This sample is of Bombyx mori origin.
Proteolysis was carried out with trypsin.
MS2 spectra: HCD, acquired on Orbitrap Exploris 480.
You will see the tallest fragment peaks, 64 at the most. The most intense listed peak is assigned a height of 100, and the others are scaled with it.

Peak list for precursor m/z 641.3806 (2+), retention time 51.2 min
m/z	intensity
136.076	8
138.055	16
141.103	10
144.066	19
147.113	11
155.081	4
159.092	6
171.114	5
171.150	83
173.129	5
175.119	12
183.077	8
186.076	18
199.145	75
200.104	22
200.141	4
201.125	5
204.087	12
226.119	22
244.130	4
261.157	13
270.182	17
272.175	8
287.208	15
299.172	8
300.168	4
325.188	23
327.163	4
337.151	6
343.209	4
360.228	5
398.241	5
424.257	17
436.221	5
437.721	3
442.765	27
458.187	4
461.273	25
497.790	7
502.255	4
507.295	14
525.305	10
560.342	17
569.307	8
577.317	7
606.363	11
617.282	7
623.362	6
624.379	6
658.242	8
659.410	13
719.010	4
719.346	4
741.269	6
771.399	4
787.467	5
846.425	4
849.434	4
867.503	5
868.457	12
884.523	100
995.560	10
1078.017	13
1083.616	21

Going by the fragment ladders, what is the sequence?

In neutral form, the 2+ precursor at m/z 641.3806 has a mass of 1280.747 Da.

Take water plus a proton (19.018) as the start and read the y series from the C-terminus:
y1 147.113: +128.095 = K
y2 261.157: +114.044 = N
y3 360.228: +99.071 = V
y4 461.273: +101.045 = T
y5 560.342: +99.069 = V
y6 659.410: +99.068 = V
y7 787.467: +128.057 = Q
y8 884.523: +97.056 = P
y10 1083.616: +199.093 = a gap that fits A + Q (order open)
Final y -> MH+: 198.14 = possibly V + V

b series (read from the N-terminus; start 1.007, a proton):
b2 199.145: +198.138 = possibly V + V
b3 270.182: +71.037 = A
b4 398.241: +128.059 = Q

Partial sequence: [gap 198.138]AQPQVVTVNK.

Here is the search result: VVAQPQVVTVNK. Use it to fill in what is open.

The gap of 198.138 is VV, calculated 198.137.
The whole peptide comes to 1280.745 Da, against 1280.747 measured.

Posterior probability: 99%
Assigned peaks: y1 147.11, int(VA) 171.11, a2 171.15, int(VT-CO) 173.13, b2 199.15, int(AQ) 200.10, int(VT) 201.13, int(QP) 226.12, y2-NH3 244.13, y2 261.16, b3 270.18, int(VAQ) 299.17, int(PQV) 325.19, y3 360.23, b4 398.24, int(PQVV) 424.26, y8²⁺ 442.77, y4 461.27, y9-H2O²⁺ 497.79, int(PQVVT) 525.31, y5 560.34, y6 659.41, y7 787.47, y8-NH3 867.50, y8 884.52, y9-NH3 995.56, y10 1083.62